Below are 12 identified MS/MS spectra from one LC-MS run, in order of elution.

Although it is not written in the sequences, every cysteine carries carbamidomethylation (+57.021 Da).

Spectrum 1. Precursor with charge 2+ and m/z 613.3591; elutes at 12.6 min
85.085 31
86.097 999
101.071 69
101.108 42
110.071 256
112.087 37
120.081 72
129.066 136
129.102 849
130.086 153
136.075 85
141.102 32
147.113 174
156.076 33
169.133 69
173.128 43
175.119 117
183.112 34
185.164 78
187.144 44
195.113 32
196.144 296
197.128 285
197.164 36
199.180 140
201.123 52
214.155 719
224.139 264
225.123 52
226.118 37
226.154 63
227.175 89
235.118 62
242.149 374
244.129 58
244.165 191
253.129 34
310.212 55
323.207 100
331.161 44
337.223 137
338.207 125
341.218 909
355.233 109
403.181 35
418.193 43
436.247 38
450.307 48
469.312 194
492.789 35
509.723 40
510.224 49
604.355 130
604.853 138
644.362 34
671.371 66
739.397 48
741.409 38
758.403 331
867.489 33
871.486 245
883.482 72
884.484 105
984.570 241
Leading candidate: QIILSSDKPPK 95%; QIIISSDKPPK 5%
Mass alone cannot separate the I and L versions.
Formula: C55H96N14O17; Matched intensity: 78%
Assignments (top candidate): 86.097 (imm. L/I), 101.071 (a1), 101.108 (imm. K), 129.102 (y1-18), 130.086 (y1-17), 147.113 (y1), 173.128 (internal-LS-28), 183.112 (internal-LS-18), 195.113 (internal-PP), 199.180 (internal-II-28), 201.123 (internal-LS), 214.155 (a2), 224.139 (b2-18), 225.123 (b2-17), 226.154 (y2-18), 227.175 (internal-II), 242.149 (b2), 244.129 (internal-DK), 244.165 (y2), 323.207 (y3-18), 331.161 (internal-SDK), 337.223 (b3-18), 338.207 (b3-17), 341.218 (y3), 355.233 (b3), 403.181 (internal-LSSD), 418.193 (internal-SSDK), 436.247 (y8^2), 450.307 (b4-18), 469.312 (y4), 492.789 (y9^2), 604.355 (precursor-18^2), 604.853 (precursor-18^2 isotope), 671.371 (y6), 739.397 (b7-18), 758.403 (y7), 867.489 (b8-18), 871.486 (y8), 984.570 (y9)

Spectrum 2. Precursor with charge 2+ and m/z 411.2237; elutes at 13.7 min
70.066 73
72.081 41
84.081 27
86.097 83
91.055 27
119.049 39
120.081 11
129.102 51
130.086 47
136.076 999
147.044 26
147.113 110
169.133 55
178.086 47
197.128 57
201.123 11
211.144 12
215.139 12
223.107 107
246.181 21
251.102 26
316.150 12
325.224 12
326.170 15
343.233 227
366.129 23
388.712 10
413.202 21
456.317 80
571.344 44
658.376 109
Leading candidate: YSDLPVK 99%
Formula: C38H60N8O12; Matched intensity: 92%
Assignments: 70.066 (imm. P), 72.081 (imm. V), 84.081 (imm. K-17), 86.097 (imm. L/I), 129.102 (y1-18), 130.086 (y1-17), 136.076 (imm. Y), 147.113 (y1), 169.133 (internal-PV-28), 197.128 (internal-PV), 211.144 (internal-LP), 223.107 (a2), 246.181 (y2), 251.102 (b2), 316.150 (internal-SDL), 325.224 (y3-18), 326.170 (internal-DLP), 343.233 (y3), 366.129 (b3), 413.202 (internal-SDLP), 456.317 (y4), 571.344 (y5), 658.376 (y6)

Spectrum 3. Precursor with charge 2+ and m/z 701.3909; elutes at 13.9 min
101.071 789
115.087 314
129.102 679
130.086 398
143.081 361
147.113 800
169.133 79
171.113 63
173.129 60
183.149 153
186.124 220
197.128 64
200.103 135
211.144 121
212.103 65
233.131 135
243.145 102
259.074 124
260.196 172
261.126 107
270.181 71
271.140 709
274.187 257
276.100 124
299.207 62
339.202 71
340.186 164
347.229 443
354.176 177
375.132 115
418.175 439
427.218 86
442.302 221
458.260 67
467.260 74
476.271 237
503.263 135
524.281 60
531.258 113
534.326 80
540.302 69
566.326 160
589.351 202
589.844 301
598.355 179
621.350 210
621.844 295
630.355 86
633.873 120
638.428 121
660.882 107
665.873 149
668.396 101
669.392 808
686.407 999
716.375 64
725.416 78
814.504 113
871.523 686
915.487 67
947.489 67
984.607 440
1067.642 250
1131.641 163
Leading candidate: AAQM(ox)LGKPIESLK 99%
Formula: C61H108N16O19S; Matched intensity: 87%
Assignments: 101.071 (imm. Q), 115.087 (a2), 129.102 (y1-18), 130.086 (y1-17), 143.081 (b2), 147.113 (y1), 171.113 (internal-LG), 183.149 (internal-PI-28), 186.124 (internal-GK), 200.103 (internal-AQ), 211.144 (internal-PI), 233.131 (internal-M(ox)L-28), 243.145 (a3), 260.196 (y2), 261.126 (internal-M(ox)L), 271.140 (b3), 276.100 (internal-QM(ox)), 299.207 (internal-LGK), 340.186 (internal-PIE), 347.229 (y3), 354.176 (b4-64), 418.175 (b4), 427.218 (internal-PIES), 458.260 (y4-18), 467.260 (b5-64), 476.271 (y4), 503.263 (a5), 524.281 (b6-64), 531.258 (b5), 534.326 (y10-64^2), 540.302 (internal-PIESL), 566.326 (y10^2), 589.351 (y5), 598.355 (y11-64^2), 621.350 (y11-18^2), 621.844 (y11-17^2), 630.355 (y11^2), 633.873 (y12-64^2), 665.873 (y12^2), 668.396 (y6-18), 669.392 (precursor-64^2), 686.407 (y6), 716.375 (b7), 814.504 (y7), 871.523 (y8), 984.607 (y9), 1067.642 (y10-64), 1131.641 (y10)

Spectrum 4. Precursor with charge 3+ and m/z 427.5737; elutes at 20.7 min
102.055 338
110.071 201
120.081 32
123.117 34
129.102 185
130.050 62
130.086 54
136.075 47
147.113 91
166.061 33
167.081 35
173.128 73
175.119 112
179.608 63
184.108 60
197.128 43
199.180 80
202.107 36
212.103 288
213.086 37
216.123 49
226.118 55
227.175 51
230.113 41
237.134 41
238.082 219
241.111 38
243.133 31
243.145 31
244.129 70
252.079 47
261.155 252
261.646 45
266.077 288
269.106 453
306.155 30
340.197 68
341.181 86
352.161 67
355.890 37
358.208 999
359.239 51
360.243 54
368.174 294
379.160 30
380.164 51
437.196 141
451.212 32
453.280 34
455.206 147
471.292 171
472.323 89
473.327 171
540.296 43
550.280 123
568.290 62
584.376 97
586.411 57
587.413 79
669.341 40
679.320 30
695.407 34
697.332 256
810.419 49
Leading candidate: MHVSIEILPNK 99%
Formula: C57H97N15O16S; Matched intensity: 71%
Assignments: 102.055 (imm. E), 110.071 (imm. H), 129.102 (y1-18), 130.086 (y1-17), 147.113 (y1), 179.608 (y3^2), 184.108 (internal-PN-28), 199.180 (internal-IL-28), 212.103 (internal-PN), 227.175 (internal-IL), 237.134 (internal-HV), 241.111 (a2), 243.133 (internal-IE), 243.145 (y2-18), 244.129 (y2-17), 261.155 (y2), 269.106 (b2), 340.197 (y3-18), 341.181 (y3-17), 358.208 (y3), 368.174 (b3), 437.196 (b4-18), 453.280 (y4-18), 455.206 (b4), 471.292 (y4), 540.296 (a5), 550.280 (b5-18), 568.290 (b5), 584.376 (y5), 669.341 (a6), 679.320 (b6-18), 695.407 (y6-18), 697.332 (b6), 810.419 (b7)

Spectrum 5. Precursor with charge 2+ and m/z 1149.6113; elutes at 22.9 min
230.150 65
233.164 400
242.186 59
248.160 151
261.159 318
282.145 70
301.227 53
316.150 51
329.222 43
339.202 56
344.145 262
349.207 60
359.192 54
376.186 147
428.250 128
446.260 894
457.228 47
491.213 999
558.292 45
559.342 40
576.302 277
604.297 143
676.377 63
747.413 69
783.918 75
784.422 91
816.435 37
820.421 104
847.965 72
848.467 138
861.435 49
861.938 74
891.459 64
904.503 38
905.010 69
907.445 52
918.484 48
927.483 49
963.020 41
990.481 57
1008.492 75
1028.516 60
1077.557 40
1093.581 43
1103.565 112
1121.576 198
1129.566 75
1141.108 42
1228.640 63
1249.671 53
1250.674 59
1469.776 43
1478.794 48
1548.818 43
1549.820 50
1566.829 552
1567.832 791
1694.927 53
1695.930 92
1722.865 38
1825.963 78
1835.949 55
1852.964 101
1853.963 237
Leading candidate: FIDDIKPGAIVTHACTIPTTK 99%
Formula: C103H168N26O31S; Matched intensity: 80%
Assignments: 230.150 (y2-18), 233.164 (a2), 242.186 (internal-IK), 248.160 (y2), 261.159 (b2), 339.202 (internal-PGAI), 344.145 (internal-IDD), 349.207 (y3), 376.186 (b3), 428.250 (y4-18), 446.260 (y4), 457.228 (internal-IDDI), 491.213 (b4), 559.342 (y5), 576.302 (a5), 604.297 (b5), 783.918 (y15^2), 784.422 (y15^2 isotope), 820.421 (y7), 847.965 (y16^2), 848.467 (y16^2 isotope), 861.435 (b16-18^2), 861.938 (b16-18^2 isotope), 891.459 (y8), 904.503 (y17^2), 905.010 (y17^2 isotope), 1028.516 (y9), 1129.566 (y10), 1228.640 (y11), 1469.776 (y14), 1478.794 (b14), 1548.818 (y15-18), 1549.820 (y15-18 isotope), 1566.829 (y15), 1567.832 (y15 isotope), 1694.927 (y16), 1695.930 (y16 isotope), 1835.949 (b17-17), 1852.964 (b17)

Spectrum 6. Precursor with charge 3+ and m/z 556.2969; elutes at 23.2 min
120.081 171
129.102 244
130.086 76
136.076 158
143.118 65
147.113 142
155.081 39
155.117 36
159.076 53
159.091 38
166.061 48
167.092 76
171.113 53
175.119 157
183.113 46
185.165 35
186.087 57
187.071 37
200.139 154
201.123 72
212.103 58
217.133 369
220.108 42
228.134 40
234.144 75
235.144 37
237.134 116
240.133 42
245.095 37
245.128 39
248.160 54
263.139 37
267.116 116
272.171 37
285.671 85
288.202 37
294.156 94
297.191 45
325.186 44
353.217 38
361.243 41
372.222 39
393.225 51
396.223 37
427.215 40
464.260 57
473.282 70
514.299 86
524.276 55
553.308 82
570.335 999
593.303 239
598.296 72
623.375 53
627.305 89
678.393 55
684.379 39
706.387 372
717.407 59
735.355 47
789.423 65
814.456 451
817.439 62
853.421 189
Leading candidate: VHGVAELM(ox)PFPGGLAR 99%
Formula: C75H119N21O20S; Matched intensity: 63%
Assignments: 120.081 (imm. F), 143.118 (internal-VA-28), 155.081 (internal-PG), 171.113 (internal-VA), 175.119 (y1), 212.103 (internal-PGG), 217.133 (internal-PF-28), 228.134 (internal-GVA), 237.134 (b2), 245.095 (internal-M(ox)P), 245.128 (internal-PF), 285.671 (y6^2), 294.156 (b3), 325.186 (internal-PGGL), 393.225 (b4), 396.223 (internal-PGGLA), 427.215 (b8^2), 464.260 (b5), 473.282 (y5), 553.308 (y6-17), 570.335 (y6), 593.303 (b6), 678.393 (a7), 706.387 (b7), 717.407 (y7), 789.423 (b8-64), 814.456 (y8), 853.421 (b8)

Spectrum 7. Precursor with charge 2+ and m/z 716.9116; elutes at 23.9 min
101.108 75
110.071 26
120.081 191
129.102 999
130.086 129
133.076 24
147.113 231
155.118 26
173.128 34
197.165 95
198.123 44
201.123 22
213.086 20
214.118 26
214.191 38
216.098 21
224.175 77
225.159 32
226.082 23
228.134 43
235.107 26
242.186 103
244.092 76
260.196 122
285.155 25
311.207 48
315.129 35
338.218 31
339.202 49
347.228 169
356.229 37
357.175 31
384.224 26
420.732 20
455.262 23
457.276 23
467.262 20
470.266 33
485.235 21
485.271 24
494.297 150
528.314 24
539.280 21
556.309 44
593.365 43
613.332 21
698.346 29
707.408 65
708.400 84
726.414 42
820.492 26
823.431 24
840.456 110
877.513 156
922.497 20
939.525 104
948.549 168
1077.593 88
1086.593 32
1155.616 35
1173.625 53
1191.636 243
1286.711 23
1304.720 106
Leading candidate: KLNEAGLNVFSLK 99%
Formula: C65H109N17O19; Matched intensity: 93%
Assignments: 101.108 (a1), 120.081 (imm. F), 129.102 (y1-18), 130.086 (y1-17), 147.113 (y1), 173.128 (internal-SL-28), 201.123 (internal-SL), 214.118 (internal-NV), 214.191 (a2), 216.098 (internal-NE-28), 224.175 (b2-18), 225.159 (b2-17), 226.082 (internal-NE-18), 228.134 (internal-LN), 235.107 (internal-FS), 242.186 (b2), 244.092 (internal-NE), 260.196 (y2), 285.155 (internal-GLN), 315.129 (internal-NEA), 338.218 (b3-18), 339.202 (b3-17), 347.228 (y3), 356.229 (b3), 357.175 (internal-LNE), 384.224 (internal-GLNV), 420.732 (b8^2), 457.276 (a4), 467.262 (b4-18), 470.266 (b9^2), 485.271 (b4), 494.297 (y4), 528.314 (a5), 539.280 (b5-17), 556.309 (b5), 593.365 (y5), 613.332 (b6), 707.408 (y6), 708.400 (precursor-17^2), 726.414 (b7), 820.492 (y7), 823.431 (b8-17), 840.456 (b8), 877.513 (y8), 922.497 (b9-17), 939.525 (b9), 948.549 (y9), 1077.593 (y10), 1086.593 (b10), 1155.616 (b11-18), 1173.625 (b11), 1191.636 (y11), 1286.711 (b12), 1304.720 (y12)

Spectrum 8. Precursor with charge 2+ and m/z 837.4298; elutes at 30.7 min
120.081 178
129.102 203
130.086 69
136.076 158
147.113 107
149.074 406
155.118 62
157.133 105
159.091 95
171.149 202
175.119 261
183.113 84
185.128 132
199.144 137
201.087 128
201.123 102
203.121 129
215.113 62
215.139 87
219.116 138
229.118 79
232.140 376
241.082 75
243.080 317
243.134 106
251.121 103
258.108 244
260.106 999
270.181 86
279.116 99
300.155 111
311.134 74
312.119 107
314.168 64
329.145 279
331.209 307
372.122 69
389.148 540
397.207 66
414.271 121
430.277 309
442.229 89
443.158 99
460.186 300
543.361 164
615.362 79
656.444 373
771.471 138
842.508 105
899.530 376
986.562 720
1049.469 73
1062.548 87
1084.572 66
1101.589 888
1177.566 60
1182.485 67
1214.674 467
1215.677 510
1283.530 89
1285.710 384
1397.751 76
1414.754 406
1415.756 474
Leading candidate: MQEALDSGADIIVVGR 99%
Formula: C70H120N20O25S; Matched intensity: 77%
Assignments: 157.133 (internal-AL-28), 171.149 (internal-VV-28), 175.119 (y1), 185.128 (internal-AL), 199.144 (internal-VV), 201.087 (internal-EA), 201.123 (internal-LD-28), 215.113 (y2-17), 229.118 (internal-LD), 232.140 (y2), 243.080 (b2-17), 258.108 (internal-QE), 260.106 (b2), 300.155 (internal-ALD), 311.134 (internal-QEA-18), 329.145 (internal-QEA), 331.209 (y3), 372.122 (b3-17), 389.148 (b3), 430.277 (y4), 442.229 (internal-QEAL), 443.158 (b4-17), 460.186 (b4), 543.361 (y5), 656.444 (y6), 771.471 (y7), 842.508 (y8), 899.530 (y9), 986.562 (y10), 1084.572 (y11-17), 1101.589 (y11), 1214.674 (y12), 1215.677 (y12 isotope), 1285.710 (y13), 1414.754 (y14), 1415.756 (y14 isotope)

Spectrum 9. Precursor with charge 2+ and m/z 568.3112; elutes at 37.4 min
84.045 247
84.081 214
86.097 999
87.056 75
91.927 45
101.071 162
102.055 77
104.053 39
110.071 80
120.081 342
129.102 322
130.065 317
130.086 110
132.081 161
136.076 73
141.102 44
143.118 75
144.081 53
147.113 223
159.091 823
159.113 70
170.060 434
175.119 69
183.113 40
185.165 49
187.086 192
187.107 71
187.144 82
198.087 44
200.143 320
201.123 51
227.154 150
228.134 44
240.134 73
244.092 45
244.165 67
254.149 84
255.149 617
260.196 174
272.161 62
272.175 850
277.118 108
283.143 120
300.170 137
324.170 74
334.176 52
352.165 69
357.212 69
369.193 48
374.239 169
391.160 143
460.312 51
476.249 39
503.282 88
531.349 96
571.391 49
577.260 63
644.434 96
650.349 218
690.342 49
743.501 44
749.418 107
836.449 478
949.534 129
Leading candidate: WLSVFENLK 99%
Formula: C55H82N12O14; Matched intensity: 62%
Assignments: 84.045 (imm. E-18), 84.081 (imm. K-17), 86.097 (imm. L/I), 87.056 (imm. N), 102.055 (imm. E), 120.081 (imm. F), 129.102 (y1-18), 130.086 (y1-17), 147.113 (y1), 159.091 (imm. W), 159.113 (internal-SV-28), 183.113 (internal-LS-18), 187.107 (internal-SV), 201.123 (internal-LS), 228.134 (internal-NL), 244.092 (internal-EN), 260.196 (y2), 272.175 (a2), 277.118 (internal-FE), 300.170 (b2), 334.176 (internal-SVF), 357.212 (y3-17), 369.193 (b3-18), 374.239 (y3), 391.160 (internal-FEN), 503.282 (y4), 650.349 (y5), 749.418 (y6), 836.449 (y7), 949.534 (y8)

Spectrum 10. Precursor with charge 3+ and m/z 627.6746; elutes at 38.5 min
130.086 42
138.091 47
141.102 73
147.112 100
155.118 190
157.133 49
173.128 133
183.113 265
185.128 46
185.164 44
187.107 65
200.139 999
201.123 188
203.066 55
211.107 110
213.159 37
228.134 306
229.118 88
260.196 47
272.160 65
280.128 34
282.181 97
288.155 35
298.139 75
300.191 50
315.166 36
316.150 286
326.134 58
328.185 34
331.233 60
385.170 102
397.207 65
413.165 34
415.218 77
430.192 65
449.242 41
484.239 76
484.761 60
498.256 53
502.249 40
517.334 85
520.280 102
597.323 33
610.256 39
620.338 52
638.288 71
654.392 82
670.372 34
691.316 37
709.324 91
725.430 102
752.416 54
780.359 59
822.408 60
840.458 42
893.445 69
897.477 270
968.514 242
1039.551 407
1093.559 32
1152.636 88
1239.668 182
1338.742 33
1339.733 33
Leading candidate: NLSDIVSIAAGDAHSVALK 99%
Formula: C81H137N23O28; Matched intensity: 79%
Assignments: 130.086 (y1-17), 147.112 (y1), 157.133 (internal-IA-28), 173.128 (internal-LS-28), 183.113 (internal-LS-18), 185.128 (internal-IA), 185.164 (internal-IV-28), 187.107 (internal-VS), 200.139 (a2), 201.123 (internal-LS), 203.066 (internal-SD), 211.107 (b2-17), 213.159 (internal-IV), 228.134 (b2), 229.118 (internal-DI), 260.196 (y2), 272.160 (internal-SIA), 282.181 (internal-IVS-18), 298.139 (b3-17), 300.191 (internal-IVS), 315.166 (b3), 316.150 (internal-LSD), 328.185 (internal-DIV), 331.233 (y3), 413.165 (b4-17), 415.218 (internal-SDIV), 430.192 (b4), 449.242 (y9^2), 484.761 (y10^2), 517.334 (y5), 520.280 (y11^2), 620.338 (y13^2), 654.392 (y6), 725.430 (y7), 840.458 (y8), 897.477 (y9), 968.514 (y10), 1039.551 (y11), 1152.636 (y12), 1239.668 (y13), 1338.742 (y14)

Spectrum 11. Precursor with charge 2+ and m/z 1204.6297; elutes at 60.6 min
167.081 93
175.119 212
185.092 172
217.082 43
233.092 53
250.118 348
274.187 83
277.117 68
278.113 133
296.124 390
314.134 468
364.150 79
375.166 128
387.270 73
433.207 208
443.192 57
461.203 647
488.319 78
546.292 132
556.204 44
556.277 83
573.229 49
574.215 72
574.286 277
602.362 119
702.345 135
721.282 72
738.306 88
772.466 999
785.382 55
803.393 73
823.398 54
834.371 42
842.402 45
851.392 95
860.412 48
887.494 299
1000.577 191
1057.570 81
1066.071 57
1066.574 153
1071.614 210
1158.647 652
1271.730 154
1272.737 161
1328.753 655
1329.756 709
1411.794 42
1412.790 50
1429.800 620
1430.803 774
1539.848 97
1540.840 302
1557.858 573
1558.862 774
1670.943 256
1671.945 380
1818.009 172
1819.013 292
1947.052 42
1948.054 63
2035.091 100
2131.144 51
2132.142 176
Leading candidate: NYPSEFIQTGISAIDGLNTLVR 99%
Formula: C107H170N28O35; Matched intensity: 91%
Assignments: 167.081 (internal-PS-18), 175.119 (y1), 185.092 (internal-PS), 217.082 (internal-SE), 250.118 (a2), 274.187 (y2), 277.117 (internal-EF), 278.113 (b2), 296.124 (internal-PSE-18), 314.134 (internal-PSE), 364.150 (internal-SEF), 375.166 (b3), 387.270 (y3), 461.203 (internal-PSEF), 488.319 (y4), 573.229 (b5-18), 574.215 (b5-17), 574.286 (internal-PSEFI), 602.362 (y5), 702.345 (internal-PSEFIQ), 721.282 (b6-17), 738.306 (b6), 772.466 (y7), 823.398 (a7), 834.371 (b7-17), 851.392 (b7), 887.494 (y8), 1000.577 (y9), 1066.071 (y20^2), 1071.614 (y10), 1158.647 (y11), 1271.730 (y12), 1272.737 (y12 isotope), 1328.753 (y13), 1329.756 (y13 isotope), 1411.794 (y14-18), 1412.790 (y14-18 isotope), 1429.800 (y14), 1430.803 (y14 isotope), 1539.848 (y15-18), 1540.840 (y15-17), 1557.858 (y15), 1558.862 (y15 isotope), 1670.943 (y16), 1671.945 (y16 isotope), 1818.009 (y17), 1819.013 (y17 isotope), 1947.052 (y18), 1948.054 (y18 isotope), 2131.144 (y20)

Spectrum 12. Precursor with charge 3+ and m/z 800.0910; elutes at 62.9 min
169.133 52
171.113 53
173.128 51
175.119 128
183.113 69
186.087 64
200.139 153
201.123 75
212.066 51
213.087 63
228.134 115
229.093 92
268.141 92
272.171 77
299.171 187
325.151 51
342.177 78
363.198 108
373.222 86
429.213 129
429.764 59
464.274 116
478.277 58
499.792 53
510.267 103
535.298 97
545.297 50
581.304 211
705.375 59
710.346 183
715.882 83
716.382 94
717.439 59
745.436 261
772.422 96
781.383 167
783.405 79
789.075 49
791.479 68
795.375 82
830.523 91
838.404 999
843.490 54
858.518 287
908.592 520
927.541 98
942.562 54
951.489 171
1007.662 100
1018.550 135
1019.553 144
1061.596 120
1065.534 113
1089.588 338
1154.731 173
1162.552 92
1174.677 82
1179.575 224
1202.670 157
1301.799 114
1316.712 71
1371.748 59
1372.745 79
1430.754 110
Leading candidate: QRPLGPLLCAINNLGAEAFSTR 90%
Formula: C104H172N32O31S; Matched intensity: 63%
Assignments: 171.113 (internal-LG), 175.119 (y1), 200.139 (internal-IN-28), 228.134 (internal-IN), 229.093 (internal-NN), 268.141 (b2-17), 299.171 (internal-AIN), 342.177 (internal-INN), 363.198 (y3), 373.222 (b7-17^2), 429.764 (b8-17^2), 478.277 (b4-17), 510.267 (y4), 535.298 (b5-17), 545.297 (b10-17^2), 581.304 (y5), 705.375 (y20^3), 710.346 (y6), 715.882 (b13-17^2), 716.382 (b13-17^2 isotope), 745.436 (b7-17), 772.422 (b14-17^2), 781.383 (y7), 838.404 (y8), 858.518 (b8-17), 951.489 (y9), 1065.534 (y10), 1089.588 (b10-17), 1162.552 (y11-17), 1179.575 (y11), 1202.670 (b11-17), 1316.712 (b12-17), 1430.754 (b13-17)

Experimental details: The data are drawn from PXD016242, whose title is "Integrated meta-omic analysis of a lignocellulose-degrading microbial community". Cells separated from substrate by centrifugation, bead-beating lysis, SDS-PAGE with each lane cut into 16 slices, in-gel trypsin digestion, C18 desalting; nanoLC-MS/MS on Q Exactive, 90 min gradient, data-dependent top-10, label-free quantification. Conditions of this sample: organism: SEM1b microbial consortium (Ruminiclostridium thermocellum, Coprothermobacter proteolyticus, Methanothermobacter thermautotrophicus and others); material: cells from culture; medium: spruce cellulose medium; time: 13 h. Cleaved with trypsin. Spectra were acquired by HCD fragmentation; the instrument was Q Exactive.